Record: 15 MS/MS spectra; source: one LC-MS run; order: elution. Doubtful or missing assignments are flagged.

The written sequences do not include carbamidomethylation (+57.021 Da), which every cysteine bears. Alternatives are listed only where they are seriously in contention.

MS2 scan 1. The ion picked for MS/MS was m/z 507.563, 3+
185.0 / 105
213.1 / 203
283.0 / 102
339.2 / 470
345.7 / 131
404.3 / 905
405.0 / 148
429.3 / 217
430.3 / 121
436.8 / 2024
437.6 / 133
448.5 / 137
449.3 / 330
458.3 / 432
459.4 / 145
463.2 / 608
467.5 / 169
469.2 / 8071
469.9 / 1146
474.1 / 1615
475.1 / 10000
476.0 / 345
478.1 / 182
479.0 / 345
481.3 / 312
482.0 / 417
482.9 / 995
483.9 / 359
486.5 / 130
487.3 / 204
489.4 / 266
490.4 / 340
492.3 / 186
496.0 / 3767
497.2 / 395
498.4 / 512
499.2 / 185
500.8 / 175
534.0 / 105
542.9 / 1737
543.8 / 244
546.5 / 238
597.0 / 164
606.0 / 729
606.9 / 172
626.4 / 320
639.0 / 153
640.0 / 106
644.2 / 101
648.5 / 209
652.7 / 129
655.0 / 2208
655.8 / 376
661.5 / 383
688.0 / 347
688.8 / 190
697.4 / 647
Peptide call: DPGS[Phospho]PRGSEEPGKK [98%]
Monoisotopic mass: 1519.6668 Da
Protein: Arf-GAP with GTPase, ANK repeat and PH domain-containing protein 2 (Agap2, Q3UHD9)
Organism: Mus musculus
Marked peaks: 429.3 -> y4; 542.9 -> y10++; 626.4 -> y11++; 655.0 -> y12++; 469.2 -> y13+++; 213.1 -> b2; 688.0 -> b13++; 606.0 -> y12-H3PO4++; 404.3 -> y12-H3PO4+++; 339.2 -> b4-H3PO4; 475.1 -> precursor-H3PO4+++

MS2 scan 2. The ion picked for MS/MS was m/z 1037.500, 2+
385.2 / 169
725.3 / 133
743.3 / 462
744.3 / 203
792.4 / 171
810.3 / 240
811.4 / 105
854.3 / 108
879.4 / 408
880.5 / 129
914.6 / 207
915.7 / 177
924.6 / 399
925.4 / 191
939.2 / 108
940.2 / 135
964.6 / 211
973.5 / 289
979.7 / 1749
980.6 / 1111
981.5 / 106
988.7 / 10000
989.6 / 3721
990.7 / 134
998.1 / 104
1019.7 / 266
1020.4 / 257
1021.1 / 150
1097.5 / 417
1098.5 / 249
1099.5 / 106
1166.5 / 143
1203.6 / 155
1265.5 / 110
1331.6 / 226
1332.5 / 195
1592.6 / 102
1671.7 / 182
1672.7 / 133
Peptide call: KTQPQKVS[Phospho]PEQPQDQQK [99%]
Monoisotopic mass: 2072.9892 Da
Protein: Protein piccolo (Pclo, Q9QYX7)
Organism: Mus musculus
Marked peaks: 743.3 -> y6; 1097.5 -> y9; 973.5 -> y16++; 1331.6 -> b11; 1671.7 -> b14; 385.2 -> y3-H2O; 1166.5 -> y10-H3PO4; 1265.5 -> y11-H3PO4; 924.6 -> y16-H3PO4++; 792.4 -> b7-H2O; 879.4 -> b8-H3PO4; 988.7 -> precursor-H3PO4++; 744.3 -> y6 iso1; 880.5 -> b8-H3PO4 iso1; 1098.5 -> y9 iso1; 1332.5 -> b11 iso1; 1672.7 -> b14 iso1

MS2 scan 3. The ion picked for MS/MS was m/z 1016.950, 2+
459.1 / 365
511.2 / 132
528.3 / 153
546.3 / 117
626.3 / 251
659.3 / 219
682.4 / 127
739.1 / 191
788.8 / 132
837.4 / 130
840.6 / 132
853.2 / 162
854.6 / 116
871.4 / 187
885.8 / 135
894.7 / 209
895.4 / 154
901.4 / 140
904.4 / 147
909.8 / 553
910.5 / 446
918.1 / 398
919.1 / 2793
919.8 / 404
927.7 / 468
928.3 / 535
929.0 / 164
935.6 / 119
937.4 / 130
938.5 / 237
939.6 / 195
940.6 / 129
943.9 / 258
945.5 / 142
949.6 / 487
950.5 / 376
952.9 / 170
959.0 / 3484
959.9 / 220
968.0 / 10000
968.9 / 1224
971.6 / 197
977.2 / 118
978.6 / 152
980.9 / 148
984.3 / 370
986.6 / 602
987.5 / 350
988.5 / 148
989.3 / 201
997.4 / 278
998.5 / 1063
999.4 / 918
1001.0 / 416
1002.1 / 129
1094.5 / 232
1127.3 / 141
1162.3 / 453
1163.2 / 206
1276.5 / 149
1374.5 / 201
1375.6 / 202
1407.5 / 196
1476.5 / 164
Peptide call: TEEVLSPDGS[Phospho]PSKS[Phospho]PSKK [70%]; else TEEVLSPDGS[Phospho]PSKSPS[Phospho]KK [25%]
These differ only in where the modification sits.
Protein: Gamma-adducin (Add3, Q9QYB5)
Organism: Mus musculus
Marked peaks under the best match: 626.3 -> y5; 938.5 -> y8; 1162.3 -> y10; 1374.5 -> y12; 659.3 -> b6; 928.3 -> b9; 943.9 -> b17++; 528.3 -> y5-H3PO4; 1276.5 -> y12-H3PO4; 997.4 -> b10-H3PO4; 1094.5 -> b11-H3PO4; 1476.5 -> b14-H3PO4; 968.0 -> precursor-H3PO4++; 1163.2 -> y10 iso1; 1375.6 -> y12 iso1

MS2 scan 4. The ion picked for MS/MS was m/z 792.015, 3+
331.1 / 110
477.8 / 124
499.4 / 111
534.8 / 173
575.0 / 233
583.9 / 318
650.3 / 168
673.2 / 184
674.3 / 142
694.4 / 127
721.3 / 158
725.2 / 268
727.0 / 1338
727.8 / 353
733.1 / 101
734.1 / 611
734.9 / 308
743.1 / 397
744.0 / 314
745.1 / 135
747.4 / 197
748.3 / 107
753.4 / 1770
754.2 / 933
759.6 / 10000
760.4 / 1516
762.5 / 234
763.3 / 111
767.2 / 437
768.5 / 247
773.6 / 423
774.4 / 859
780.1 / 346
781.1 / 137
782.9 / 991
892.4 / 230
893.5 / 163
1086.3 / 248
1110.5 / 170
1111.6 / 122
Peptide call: S[Phospho]PERTEEVLSPDGSPSKS[Phospho]PSK [40%]; else S[Phospho]PERTEEVLSPDGS[Phospho]PSKSPSK [15%]; else S[Phospho]PERTEEVLSPDGSPS[Phospho]KSPSK [10%]; else SPERTEEVLS[Phospho]PDGSPSKS[Phospho]PSK [10%]; else something unlisted [25%]
These differ only in where the modification sits.
Marked peaks under the best match: 583.9 -> y11++; 782.9 -> b14++; 575.0 -> y11-H2O++; 892.4 -> b7-NH3; 1110.5 -> b10-H3PO4; 734.1 -> b14-H3PO4++; 759.6 -> precursor-H3PO4+++; 893.5 -> b7-NH3 iso1; 1111.6 -> b10-H3PO4 iso1

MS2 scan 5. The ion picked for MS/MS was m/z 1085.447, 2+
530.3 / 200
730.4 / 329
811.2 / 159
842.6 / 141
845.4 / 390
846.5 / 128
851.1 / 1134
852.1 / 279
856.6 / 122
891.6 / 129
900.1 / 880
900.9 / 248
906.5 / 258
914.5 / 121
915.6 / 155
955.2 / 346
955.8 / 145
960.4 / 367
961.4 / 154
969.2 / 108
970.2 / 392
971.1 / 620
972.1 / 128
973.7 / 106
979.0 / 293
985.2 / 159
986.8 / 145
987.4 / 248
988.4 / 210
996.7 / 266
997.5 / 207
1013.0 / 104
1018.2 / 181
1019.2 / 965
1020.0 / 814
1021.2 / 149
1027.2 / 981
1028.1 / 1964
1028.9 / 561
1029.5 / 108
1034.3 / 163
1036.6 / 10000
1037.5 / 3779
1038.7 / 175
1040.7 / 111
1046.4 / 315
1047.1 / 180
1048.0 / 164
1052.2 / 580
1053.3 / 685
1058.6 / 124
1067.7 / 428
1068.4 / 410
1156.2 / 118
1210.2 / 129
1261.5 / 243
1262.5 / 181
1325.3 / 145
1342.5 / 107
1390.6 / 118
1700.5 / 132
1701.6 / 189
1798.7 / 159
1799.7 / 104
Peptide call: DQQPS[Phospho]GSEGEDDDAEAALKK [55%]; else DQQPSGS[Phospho]EGEDDDAEAALKK [45%]
These differ only in where the modification sits.
Protein: THUMP domain-containing protein 1 (Thumpd1, Q99J36)
Organism: Mus musculus
Marked peaks under the best match: 730.4 -> y7; 845.4 -> y8; 960.4 -> y9; 1261.5 -> y12; 900.1 -> y17++; 1028.1 -> y19++; 979.0 -> y19-H3PO4++; 1019.2 -> y19-H2O++; 811.2 -> b8-H3PO4; 851.1 -> y17-H3PO4++ or y16++; 1036.6 -> precursor-H3PO4++; 846.5 -> y8 iso1; 961.4 -> y9 iso1; 1262.5 -> y12 iso1

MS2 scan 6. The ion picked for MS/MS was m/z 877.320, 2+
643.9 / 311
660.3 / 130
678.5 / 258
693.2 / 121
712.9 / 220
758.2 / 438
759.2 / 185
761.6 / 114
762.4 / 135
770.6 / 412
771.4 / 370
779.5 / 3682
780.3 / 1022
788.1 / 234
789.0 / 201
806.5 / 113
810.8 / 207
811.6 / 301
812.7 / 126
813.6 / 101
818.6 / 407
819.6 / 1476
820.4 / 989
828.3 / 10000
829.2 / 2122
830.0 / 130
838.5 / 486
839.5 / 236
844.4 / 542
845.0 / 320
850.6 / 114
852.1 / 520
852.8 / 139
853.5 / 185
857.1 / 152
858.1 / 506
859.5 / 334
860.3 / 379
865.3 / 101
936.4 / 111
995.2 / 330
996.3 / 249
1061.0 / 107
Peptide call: WHQLQNENHVS[Phospho]S[Phospho]D [90%]
Monoisotopic mass: 1752.6294 Da
Protein: Rabphilin-3A (Rph3a, P47708)
Organism: Mus musculus
Marked peaks: 828.3 -> precursor-H3PO4++

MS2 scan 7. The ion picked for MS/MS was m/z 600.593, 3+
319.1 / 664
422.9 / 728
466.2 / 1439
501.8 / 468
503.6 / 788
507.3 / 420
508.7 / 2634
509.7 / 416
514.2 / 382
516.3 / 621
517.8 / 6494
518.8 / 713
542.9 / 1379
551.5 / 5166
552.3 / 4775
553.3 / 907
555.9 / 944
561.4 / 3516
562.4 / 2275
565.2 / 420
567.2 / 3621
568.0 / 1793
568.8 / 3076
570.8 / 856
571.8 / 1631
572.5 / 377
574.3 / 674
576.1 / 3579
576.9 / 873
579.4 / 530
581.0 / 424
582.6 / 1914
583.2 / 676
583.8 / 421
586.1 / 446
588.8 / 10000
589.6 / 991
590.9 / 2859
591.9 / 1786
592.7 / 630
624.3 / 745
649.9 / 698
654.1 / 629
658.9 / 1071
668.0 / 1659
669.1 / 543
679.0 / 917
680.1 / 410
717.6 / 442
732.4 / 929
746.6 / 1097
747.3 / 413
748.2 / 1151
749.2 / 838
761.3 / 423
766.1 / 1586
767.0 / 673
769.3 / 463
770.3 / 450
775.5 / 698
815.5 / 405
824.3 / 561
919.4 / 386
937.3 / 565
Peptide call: QGS[Phospho]PTQSPPADTSFGSR [85%]; else QGSPTQS[Phospho]PPADTSFGSR [5%]; else QGSPT[Phospho]QSPPADTSFGSR [5%]
These differ only in where the modification sits.
Monoisotopic mass: 1798.7523 Da
Protein: Regulating synaptic membrane exocytosis protein 1 (Rims1, Q99NE5)
Organism: Mus musculus
Marked peaks under the best match: 319.1 -> y3; 466.2 -> y4; 769.3 -> y7; 937.3 -> y9; 517.8 -> y10++; 561.4 -> y11++; 679.0 -> b6; 766.1 -> b7; 508.7 -> y10-H2O++; 748.2 -> b7-H2O; 658.9 -> b13-H2O++; 732.4 -> b14-H2O++; 668.0 -> b13++ or b7-H3PO4; 680.1 -> b6 iso1; 767.0 -> b7 iso1

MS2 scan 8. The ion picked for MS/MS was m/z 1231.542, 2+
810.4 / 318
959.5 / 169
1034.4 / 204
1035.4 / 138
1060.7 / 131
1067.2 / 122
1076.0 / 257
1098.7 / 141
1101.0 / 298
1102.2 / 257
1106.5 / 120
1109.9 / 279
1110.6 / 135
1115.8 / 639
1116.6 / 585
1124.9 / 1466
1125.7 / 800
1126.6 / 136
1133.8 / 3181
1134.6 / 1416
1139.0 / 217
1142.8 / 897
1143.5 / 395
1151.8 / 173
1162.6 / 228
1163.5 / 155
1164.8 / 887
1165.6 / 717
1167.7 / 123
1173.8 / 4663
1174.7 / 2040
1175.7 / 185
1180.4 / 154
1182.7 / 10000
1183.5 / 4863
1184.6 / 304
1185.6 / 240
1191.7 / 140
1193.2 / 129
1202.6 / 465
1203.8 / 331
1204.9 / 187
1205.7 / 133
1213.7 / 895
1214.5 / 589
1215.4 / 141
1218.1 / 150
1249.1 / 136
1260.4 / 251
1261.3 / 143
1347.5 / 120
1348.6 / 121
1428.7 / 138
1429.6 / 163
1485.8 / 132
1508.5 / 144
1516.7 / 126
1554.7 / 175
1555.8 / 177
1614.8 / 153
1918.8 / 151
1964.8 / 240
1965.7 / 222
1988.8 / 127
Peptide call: DKTESVTSGPLSPEGS[Phospho]PSKS[Phospho]PSK [65%]; else DKTESVTSGPLSPEGS[Phospho]PSKSPS[Phospho]K [20%]; else DKTESVTSGPLSPEGS[Phospho]PS[Phospho]KSPSK [5%]
These differ only in where the modification sits.
Protein: Beta-adducin (Add2, Q9QYB8)
Organism: Mus musculus
Marked peaks under the best match: 810.4 -> y7; 1034.4 -> y9; 1260.4 -> y11; 1173.8 -> y22++; 1115.8 -> b11; 1202.6 -> b12; 1964.8 -> b19; 1162.6 -> y11-H3PO4; 1516.7 -> y15-H3PO4; 1101.0 -> y21-H2O++; 1124.9 -> y22-H3PO4++; 1164.8 -> y22-H2O++; 1554.7 -> b16-H3PO4; 1182.7 -> precursor-H3PO4++; 1035.4 -> y9 iso1; 1261.3 -> y11 iso1; 1555.8 -> b16-H3PO4 iso1; 1965.7 -> b19 iso1

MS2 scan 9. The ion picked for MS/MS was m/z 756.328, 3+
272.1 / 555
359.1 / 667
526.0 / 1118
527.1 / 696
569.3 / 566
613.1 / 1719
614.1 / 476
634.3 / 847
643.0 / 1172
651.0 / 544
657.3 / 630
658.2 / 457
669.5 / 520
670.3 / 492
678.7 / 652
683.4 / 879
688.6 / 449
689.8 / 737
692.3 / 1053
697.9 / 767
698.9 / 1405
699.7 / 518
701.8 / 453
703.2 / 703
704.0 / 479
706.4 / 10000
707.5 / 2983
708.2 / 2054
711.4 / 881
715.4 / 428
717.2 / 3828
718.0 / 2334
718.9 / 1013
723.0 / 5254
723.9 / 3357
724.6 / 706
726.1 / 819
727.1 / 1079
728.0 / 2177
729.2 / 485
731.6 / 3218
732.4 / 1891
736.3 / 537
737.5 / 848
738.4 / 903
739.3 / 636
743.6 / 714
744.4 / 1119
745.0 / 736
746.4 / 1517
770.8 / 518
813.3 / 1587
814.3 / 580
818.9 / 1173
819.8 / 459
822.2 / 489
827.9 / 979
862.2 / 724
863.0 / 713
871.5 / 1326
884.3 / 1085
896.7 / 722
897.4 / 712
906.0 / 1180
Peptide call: RQSS[Phospho]VTSQSQDVASLSS[Phospho]PSR [25%]; else RQS[Phospho]SVTSQSQDVASLSS[Phospho]PSR [20%]; else RQSSVTSQS[Phospho]QDVASLSS[Phospho]PSR [20%]; else RQSSVT[Phospho]SQSQDVASLSS[Phospho]PSR [10%]; else something unlisted [25%]
These differ only in where the modification sits.
Marked peaks under the best match: 359.1 -> y3; 526.0 -> y4; 613.1 -> y5; 726.1 -> y6; 813.3 -> y7; 884.3 -> y8; 657.3 -> y12++; 643.0 -> b11++; 692.3 -> b12++; 728.0 -> b13++; 827.9 -> b15++; 871.5 -> b16++; 715.4 -> y7-H3PO4; 683.4 -> b12-H2O++; 678.7 -> b13-H3PO4++; 818.9 -> b15-H2O++; 906.0 -> b17-H3PO4++; 614.1 -> y5 iso1; 814.3 -> y7 iso1

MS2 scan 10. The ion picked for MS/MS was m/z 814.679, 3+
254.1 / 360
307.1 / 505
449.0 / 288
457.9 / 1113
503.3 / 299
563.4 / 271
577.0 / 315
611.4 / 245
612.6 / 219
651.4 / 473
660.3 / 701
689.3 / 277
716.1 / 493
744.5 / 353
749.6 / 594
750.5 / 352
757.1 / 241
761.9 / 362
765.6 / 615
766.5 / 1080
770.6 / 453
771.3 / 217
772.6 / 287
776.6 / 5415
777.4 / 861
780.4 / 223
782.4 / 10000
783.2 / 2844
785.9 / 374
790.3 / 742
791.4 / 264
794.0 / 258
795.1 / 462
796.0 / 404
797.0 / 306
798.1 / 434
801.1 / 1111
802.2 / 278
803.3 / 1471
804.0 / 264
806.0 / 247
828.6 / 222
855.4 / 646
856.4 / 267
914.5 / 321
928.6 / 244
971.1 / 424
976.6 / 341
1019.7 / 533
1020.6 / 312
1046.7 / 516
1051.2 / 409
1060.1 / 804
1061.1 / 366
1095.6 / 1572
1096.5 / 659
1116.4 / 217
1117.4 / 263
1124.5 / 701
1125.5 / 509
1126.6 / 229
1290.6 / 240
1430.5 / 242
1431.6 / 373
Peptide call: LPAPQEDTAS[Phospho]EAGT[Phospho]PQGEVQTR [60%]; else LPAPQEDT[Phospho]ASEAGT[Phospho]PQGEVQTR [30%]
These differ only in where the modification sits.
Protein: RNA-binding protein Raly (Raly, Q64012)
Organism: Mus musculus
Marked peaks under the best match: 503.3 -> y4; 689.3 -> y6; 914.5 -> y8; 457.9 -> y8++; 1095.6 -> y9; 1290.6 -> b12; 563.4 -> y11-H3PO4++; 1430.5 -> b14-H3PO4; 828.6 -> b16-H3PO4++; 782.4 -> precursor-H3PO4+++; 1096.5 -> y9 iso1

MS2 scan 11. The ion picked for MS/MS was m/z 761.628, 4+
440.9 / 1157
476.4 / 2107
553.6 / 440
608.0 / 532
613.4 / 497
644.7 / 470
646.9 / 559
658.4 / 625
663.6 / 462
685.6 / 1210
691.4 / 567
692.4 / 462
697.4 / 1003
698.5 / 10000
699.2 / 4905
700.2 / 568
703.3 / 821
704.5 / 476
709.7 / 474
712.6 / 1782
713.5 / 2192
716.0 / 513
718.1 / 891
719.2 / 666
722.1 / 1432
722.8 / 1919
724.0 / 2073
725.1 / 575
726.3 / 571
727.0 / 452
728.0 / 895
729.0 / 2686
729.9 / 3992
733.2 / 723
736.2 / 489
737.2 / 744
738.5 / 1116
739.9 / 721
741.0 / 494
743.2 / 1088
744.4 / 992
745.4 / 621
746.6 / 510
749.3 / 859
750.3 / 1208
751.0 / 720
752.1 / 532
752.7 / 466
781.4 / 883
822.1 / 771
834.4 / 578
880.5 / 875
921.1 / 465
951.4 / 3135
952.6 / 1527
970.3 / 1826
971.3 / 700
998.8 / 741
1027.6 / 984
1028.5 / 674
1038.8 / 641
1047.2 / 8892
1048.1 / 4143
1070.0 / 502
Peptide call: KAEAAAAPAVAPGPAQPGHVS[Phospho]PTPATTSPGEK [55%]; else KAEAAAAPAVAPGPAQPGHVSPTPATTS[Phospho]PGEK [20%]; else KAEAAAAPAVAPGPAQPGHVSPT[Phospho]PATTSPGEK [10%]; else something unlisted [15%]
These differ only in where the modification sits.
Protein: Numb-like protein (Numbl, O08919)
Organism: Mus musculus
Marked peaks under the best match: 822.1 -> y16++; 970.3 -> y19++; 1047.2 -> y21++; 698.5 -> y21+++; 613.4 -> b7; 781.4 -> b9; 880.5 -> b10; 440.9 -> b10++; 951.4 -> b11; 476.4 -> b11++; 750.3 -> b17++; 921.1 -> y19-H3PO4++; 952.6 -> b11 iso1

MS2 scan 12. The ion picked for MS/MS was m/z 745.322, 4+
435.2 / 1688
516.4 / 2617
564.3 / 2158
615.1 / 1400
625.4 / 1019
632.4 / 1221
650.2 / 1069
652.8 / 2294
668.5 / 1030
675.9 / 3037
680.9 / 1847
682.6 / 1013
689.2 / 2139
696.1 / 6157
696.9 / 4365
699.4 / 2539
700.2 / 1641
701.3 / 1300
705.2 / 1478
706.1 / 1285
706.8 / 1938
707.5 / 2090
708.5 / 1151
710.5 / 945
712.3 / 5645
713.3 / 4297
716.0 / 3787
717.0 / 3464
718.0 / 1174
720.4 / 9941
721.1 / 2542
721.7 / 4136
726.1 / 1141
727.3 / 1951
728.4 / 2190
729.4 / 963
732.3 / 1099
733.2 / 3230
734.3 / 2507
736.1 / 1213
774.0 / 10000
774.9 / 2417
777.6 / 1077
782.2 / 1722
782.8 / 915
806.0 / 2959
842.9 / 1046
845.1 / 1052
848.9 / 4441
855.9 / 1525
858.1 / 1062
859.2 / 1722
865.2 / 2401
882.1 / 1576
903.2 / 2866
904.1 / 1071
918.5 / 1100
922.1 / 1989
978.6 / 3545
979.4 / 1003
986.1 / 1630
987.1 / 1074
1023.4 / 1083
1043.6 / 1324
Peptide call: DPGGRGEPDPERSS[Phospho]PPMLSADDAEYPR [80%]; else DPGGRGEPDPERS[Phospho]SPPMLSADDAEYPR [15%]
These differ only in where the modification sits.
Protein: SRC kinase signaling inhibitor 1 (Srcin1, Q9QWI6)
Organism: Mus musculus
Marked peaks under the best match: 435.2 -> y3; 564.3 -> y4; 865.2 -> y7; 1023.4 -> y9; 632.4 -> b12++; 675.9 -> b13++; 922.1 -> b17++; 848.9 -> b24+++; 710.5 -> b14-H3PO4++; 978.6 -> b18++ or b10; 721.1 -> precursor-H3PO4++++

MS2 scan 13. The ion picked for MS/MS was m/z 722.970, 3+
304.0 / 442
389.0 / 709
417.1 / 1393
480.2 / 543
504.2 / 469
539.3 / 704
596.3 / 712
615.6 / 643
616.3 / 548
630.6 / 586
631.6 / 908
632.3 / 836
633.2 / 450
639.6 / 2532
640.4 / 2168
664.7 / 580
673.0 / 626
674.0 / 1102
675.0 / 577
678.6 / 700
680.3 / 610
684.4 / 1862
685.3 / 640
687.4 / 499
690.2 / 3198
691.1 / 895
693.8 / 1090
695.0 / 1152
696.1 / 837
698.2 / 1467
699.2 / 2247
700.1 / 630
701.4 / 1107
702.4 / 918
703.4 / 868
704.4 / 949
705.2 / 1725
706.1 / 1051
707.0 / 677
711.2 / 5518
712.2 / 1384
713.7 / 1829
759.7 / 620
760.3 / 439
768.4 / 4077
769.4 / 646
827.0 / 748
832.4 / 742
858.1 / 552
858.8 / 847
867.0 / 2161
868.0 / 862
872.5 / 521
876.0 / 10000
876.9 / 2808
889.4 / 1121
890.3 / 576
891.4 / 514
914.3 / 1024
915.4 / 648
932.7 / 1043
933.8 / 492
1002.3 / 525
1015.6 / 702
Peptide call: GDMISQSGLSNS[Phospho]TESLDSMK [50%]; else GDMISQSGLSNST[Phospho]ESLDSMK [15%]; else GDMISQSGLS[Phospho]NSTESLDSMK [10%]; else GDMISQSGLSNSTES[Phospho]LDSMK [10%]
These differ only in where the modification sits.
Protein: Disks large-associated protein 1 (Dlgap1, Q9D415)
Organism: Mus musculus
Marked peaks under the best match: 480.2 -> y4; 680.3 -> y6; 596.3 -> y10++; 639.6 -> y11++; 768.4 -> y14++; 832.4 -> y15++; 876.0 -> y16++; 932.7 -> y17++; 304.0 -> b3; 417.1 -> b4; 504.2 -> b5; 632.3 -> b6; 889.4 -> b9; 827.0 -> y16-H3PO4++; 867.0 -> y16-H2O++; 690.2 -> precursor-H3PO4+++; 633.2 -> b6 iso1; 890.3 -> b9 iso1

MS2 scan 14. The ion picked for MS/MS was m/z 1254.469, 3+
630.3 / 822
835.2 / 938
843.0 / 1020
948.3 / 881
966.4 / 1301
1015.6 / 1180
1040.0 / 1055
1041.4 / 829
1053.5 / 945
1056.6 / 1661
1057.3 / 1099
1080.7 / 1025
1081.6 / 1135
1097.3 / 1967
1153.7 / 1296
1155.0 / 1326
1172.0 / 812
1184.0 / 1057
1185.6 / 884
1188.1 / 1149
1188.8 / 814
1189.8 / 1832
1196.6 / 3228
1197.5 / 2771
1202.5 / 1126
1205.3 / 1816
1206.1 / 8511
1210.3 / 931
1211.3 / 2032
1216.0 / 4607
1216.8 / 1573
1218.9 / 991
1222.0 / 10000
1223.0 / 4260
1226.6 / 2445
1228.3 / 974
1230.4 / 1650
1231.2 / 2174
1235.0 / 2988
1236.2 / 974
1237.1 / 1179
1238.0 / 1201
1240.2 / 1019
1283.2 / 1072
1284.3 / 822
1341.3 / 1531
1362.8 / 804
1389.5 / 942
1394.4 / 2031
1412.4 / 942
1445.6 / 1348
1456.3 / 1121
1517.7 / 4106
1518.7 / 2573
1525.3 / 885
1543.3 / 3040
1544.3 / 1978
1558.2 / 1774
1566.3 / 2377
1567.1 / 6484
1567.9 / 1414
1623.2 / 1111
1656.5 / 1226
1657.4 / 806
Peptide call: MAGQEIPEEGREVEEFSEEEDADDS[Phospho]DDS[Phospho]EAEK [85%]; else something unlisted [15%]
Monoisotopic mass: 3760.3656 Da
Protein: WW domain-binding protein 11 (Wbp11, Q923D5)
Organism: Mus musculus
Marked peaks: 1341.3 -> y11; 1456.3 -> y12; 1389.5 -> y23++; 1623.2 -> y27++; 630.3 -> b6; 843.0 -> b15++; 1153.7 -> b20++; 1211.3 -> b21++; 1057.3 -> y9-H3PO4; 1015.6 -> b18-H2O++; 1517.7 -> y26-H3PO4++ or y25++; 1222.0 -> precursor-H3PO4+++

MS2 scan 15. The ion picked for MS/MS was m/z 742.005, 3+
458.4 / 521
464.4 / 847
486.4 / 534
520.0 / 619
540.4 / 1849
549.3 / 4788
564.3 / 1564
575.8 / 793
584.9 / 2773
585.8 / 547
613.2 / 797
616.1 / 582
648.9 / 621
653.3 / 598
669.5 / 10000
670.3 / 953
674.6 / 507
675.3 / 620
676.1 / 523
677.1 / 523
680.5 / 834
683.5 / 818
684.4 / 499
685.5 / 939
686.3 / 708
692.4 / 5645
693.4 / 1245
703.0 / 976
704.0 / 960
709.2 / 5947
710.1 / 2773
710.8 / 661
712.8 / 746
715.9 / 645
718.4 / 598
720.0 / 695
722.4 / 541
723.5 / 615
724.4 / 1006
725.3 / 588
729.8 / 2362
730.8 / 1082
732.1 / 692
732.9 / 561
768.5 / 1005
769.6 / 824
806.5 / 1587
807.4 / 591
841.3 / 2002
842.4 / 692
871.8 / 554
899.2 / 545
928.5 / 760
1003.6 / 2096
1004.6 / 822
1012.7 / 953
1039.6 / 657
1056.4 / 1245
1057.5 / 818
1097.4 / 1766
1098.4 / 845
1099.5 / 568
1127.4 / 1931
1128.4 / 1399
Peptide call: LSPWEDLSQAPTMDS[Phospho]PLEK [98%]
Monoisotopic mass: 2222.9807 Da
Protein: Phospholipid phosphatase-related protein type 2 (Plppr2, Q8VCY8)
Organism: Mus musculus
Marked peaks: 653.3 -> y5; 899.2 -> y7; 1097.4 -> y9; 549.3 -> y9++; 584.9 -> y10++; 648.9 -> y11++; 692.4 -> y12++; 806.5 -> y14++; 1012.7 -> y17++; 613.2 -> b5; 841.3 -> b7; 928.5 -> b8; 1056.4 -> b9; 1127.4 -> b10; 564.3 -> b10++; 709.2 -> precursor-H3PO4+++; 842.4 -> b7 iso1; 1057.5 -> b9 iso1; 1098.4 -> y9 iso1; 1128.4 -> b10 iso1

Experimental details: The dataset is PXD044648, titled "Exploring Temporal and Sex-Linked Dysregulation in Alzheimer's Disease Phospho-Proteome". Species of origin: Mus musculus. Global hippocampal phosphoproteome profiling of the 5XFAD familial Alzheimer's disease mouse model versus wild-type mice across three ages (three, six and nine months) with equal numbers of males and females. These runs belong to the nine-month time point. Sample details: material: hippocampus; time: 9 months of age; extract: TiO2-enriched phosphopeptides. The enzyme used for digestion was trypsin. Fragmentation by CID; spectra measured on LTQ Orbitrap Elite. Fragments were measured at unit resolution, so match them within 0.5 m/z.